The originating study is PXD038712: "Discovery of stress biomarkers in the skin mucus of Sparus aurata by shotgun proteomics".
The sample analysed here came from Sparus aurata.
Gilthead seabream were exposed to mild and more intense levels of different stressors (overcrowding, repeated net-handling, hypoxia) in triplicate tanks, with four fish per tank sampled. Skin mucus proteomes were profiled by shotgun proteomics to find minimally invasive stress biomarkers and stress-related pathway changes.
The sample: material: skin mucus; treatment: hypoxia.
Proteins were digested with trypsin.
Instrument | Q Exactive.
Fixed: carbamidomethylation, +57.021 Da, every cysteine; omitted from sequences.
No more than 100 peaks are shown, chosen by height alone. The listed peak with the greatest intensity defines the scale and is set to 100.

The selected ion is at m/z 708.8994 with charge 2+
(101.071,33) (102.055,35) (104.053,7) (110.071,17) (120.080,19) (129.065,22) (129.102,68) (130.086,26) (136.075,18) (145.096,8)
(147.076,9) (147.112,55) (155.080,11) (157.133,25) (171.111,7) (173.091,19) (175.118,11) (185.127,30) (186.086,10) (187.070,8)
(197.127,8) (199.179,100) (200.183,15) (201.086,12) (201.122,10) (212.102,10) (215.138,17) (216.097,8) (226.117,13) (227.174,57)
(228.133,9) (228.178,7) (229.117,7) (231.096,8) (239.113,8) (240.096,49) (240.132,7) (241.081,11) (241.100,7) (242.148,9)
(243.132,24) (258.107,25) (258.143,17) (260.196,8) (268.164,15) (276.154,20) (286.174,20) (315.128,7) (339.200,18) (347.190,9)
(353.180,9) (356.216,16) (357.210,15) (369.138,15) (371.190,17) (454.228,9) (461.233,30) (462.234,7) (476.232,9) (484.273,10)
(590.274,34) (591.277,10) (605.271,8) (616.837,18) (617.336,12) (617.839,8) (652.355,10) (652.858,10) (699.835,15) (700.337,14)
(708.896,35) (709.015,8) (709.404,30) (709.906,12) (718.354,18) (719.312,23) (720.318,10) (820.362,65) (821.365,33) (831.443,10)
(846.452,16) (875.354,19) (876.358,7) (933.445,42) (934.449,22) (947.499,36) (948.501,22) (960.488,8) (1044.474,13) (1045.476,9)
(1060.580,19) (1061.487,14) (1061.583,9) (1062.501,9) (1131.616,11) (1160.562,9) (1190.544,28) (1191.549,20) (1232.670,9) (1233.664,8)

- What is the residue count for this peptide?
  The peptide is 13 residues long.

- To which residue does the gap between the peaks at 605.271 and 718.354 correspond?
  Gap of 113.083 observed, consistent with residue mass 113.084 for leucine or isoleucine (L/I).

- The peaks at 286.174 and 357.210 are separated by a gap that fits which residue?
  The residue mass of alanine (A) is 71.037, which matches the gap of 71.036.

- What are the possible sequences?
  LATALTKLEEAEK
How sure: almost certain, 99%

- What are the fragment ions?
  147.112 (y1 +K) | 276.154 (y2 +E) | 347.190 (y3 +A) | 476.232 (y4 +E) | 605.271 (y5 +E) | 718.354 (y6 +L) | 846.452 (y7 +K) | 947.499 (y8 +T) | 1060.580 (y9 +L) | 1131.616 (y10 +A) | 1232.670 (y11 +T) | 616.837 (y11^2) | 652.355 (y12^2 +A) | 185.127 (b2 +LA) | 286.174 (b3 +T) | 357.210 (b4 +A) | 129.102 (y1-18) | 130.086 (y1-17) | 258.143 (y2-18) | 268.164 (b3-18) | 339.200 (b4-18) | 157.133 (a2) | 708.896 (prec^2) | 102.055 (imm E) | 617.336 (y11^2 iso1) | 617.839 (y11^2 iso2) | 652.858 (y12^2 iso1) | 709.404 (prec^2 iso1) | 709.906 (prec^2 iso2) | 948.501 (y8 iso1) | 1061.583 (y9 iso1) | 1233.664 (y11 iso1)
Apparently also in the isolation window: LLEQLTEEGQEK, charge 2, m/z 708.86; its peaks: 227.174 (b2) | 356.216 (b3) | 461.233 (y4) | 484.273 (b4) | 590.274 (y5) | 719.312 (y6) | 820.362 (y7) | 933.445 (y8) | 1190.544 (y10)